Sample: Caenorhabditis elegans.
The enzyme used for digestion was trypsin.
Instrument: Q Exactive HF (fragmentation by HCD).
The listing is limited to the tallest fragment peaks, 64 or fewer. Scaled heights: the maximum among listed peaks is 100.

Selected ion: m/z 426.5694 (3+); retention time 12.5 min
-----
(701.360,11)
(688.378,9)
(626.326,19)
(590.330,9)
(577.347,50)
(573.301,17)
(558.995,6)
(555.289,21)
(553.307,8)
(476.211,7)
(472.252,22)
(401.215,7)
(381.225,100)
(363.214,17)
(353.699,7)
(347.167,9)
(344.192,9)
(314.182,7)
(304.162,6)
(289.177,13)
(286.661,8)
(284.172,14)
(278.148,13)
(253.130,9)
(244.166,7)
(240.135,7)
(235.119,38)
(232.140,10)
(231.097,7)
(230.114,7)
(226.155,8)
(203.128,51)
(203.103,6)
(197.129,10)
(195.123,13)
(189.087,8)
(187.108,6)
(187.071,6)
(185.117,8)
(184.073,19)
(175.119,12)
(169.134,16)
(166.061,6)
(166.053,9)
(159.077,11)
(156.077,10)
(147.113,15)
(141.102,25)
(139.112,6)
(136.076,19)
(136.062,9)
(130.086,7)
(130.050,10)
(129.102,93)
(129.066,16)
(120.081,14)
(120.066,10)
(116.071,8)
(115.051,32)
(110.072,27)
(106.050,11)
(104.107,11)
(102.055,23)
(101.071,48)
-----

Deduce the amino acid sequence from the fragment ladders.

Precursor record: m/z 426.5694 | charge 3+ | neutral mass 1276.686 Da.

The y-ion series, read from the C-terminus, with a start of 19.018 (water plus a proton):
y1 147.113: +128.095 = K
y2 284.172: +137.059 = H
y3 381.225: +97.053 = P
y5 577.347: +196.122 = a gap that fits P + V (order open)
MH+ - last y ion: 700.35 = an unassigned stretch

b series from the N-terminal end, starting value H+ (1.007):
b? 344.192: +343.185 = an unassigned stretch
b? 401.215: +57.023 = G
b? 472.252: +71.037 = A
b? 573.301: +101.049 = T
b? 701.360: +128.059 = Q

Result: <343.185>GATQ<196.122>PHK, incomplete where a mass is shown.

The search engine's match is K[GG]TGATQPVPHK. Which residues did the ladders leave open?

The gap of 343.185 is K[GG]T, calculated 343.186.
The gap of 196.122 is PV, calculated 196.121.
Its calculated mass is 1276.689 Da, and the precursor gives 1276.686.

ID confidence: firm, 99%
Peaks accounted for: y1 147.11, y2 284.17, y3 381.23, y5 577.35, y5^2+ 289.18, b2 344.19, b3 401.22, b4 472.25, b5 573.30, b6 701.36, y1-H2O 129.10, y1-NH3 130.09, y3-H2O 363.21, y6-NH3 688.38, b5-H2O 555.29, b5-H2O^2+ 278.15, int TGA 230.11, Imm-Q 101.07, Imm-H 110.07